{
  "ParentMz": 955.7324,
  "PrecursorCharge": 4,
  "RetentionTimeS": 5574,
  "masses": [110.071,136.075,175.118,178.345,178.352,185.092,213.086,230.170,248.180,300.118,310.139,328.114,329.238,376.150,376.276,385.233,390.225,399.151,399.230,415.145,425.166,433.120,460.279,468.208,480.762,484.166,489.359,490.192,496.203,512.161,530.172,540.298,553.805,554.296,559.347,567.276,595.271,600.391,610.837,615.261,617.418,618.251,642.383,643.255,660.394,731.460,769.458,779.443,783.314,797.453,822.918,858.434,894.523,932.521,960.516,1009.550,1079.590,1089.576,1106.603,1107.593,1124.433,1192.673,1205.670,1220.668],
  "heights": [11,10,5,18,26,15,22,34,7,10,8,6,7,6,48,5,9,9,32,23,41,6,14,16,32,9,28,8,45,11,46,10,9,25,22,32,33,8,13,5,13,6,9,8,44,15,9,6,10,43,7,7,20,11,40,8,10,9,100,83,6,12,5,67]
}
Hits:
1. (tmt)-VMVTHYFLPPDDAVPSDDDLGTVPDYNQLK(tmt) (99%)
Molecular formula: C167[13C]8H265N37[15N]2O54S; Intensity explained: 87%; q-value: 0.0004; Source protein: Host cell factor 1 (HCFC1, P51610); Location: 1823-1852; Precursor neutral mass: 3818.900 Da; Peptide ends: one end was not made by the enzyme
Interpreted peaks: 110.071 immonium H, 136.075 immonium Y, 185.092 internal PS, 213.086 internal PD, 230.170 cleaved tag, 300.118 internal PSD, 310.139 internal PPD, 328.114 internal PDD, 329.238 b1, 376.150 internal PDY, 376.276 y1, 390.225 b5-H2O++, 399.151 internal PDDA, 399.230 b5++, 415.145 internal PSDD, 425.166 internal PPDD, 433.120 internal SDDD, 460.279 b2, 480.762 b6++, 489.359 y2, 490.192 internal PDYN, 496.203 internal PPDDA, 530.172 internal PSDDD, 553.805 y7++, 554.296 b7++, 559.347 b3, 595.271 internal PPDDAV, 600.391 y3-NH3, 610.837 b8++, 617.418 y3, 618.251 internal PDYNQ, 642.383 b4-H2O, 643.255 internal PSDDDL, 660.394 b4, 731.460 y4, 769.458 a5, 779.443 b5-H2O, 797.453 b5, 822.918 b12++, 858.434 b13++, 894.523 y5, 932.521 a6, 960.516 b6, 1009.550 y6, 1079.590 a7, 1089.576 b7-H2O, 1106.603 y7, 1107.593 b7, 1192.673 a8, 1205.670 y8, 1220.668 b8

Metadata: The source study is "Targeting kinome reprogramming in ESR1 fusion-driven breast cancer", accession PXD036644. Species listed for the study: Homo sapiens and Mus musculus. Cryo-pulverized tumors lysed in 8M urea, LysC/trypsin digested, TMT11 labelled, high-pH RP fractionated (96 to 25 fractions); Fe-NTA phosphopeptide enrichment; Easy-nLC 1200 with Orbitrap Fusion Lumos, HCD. The sample: material: patient-derived xenograft tumor; clinical group: ER-positive breast cancer; fraction: 05. enzyme=trypsin. The method of fragmentation was HCD.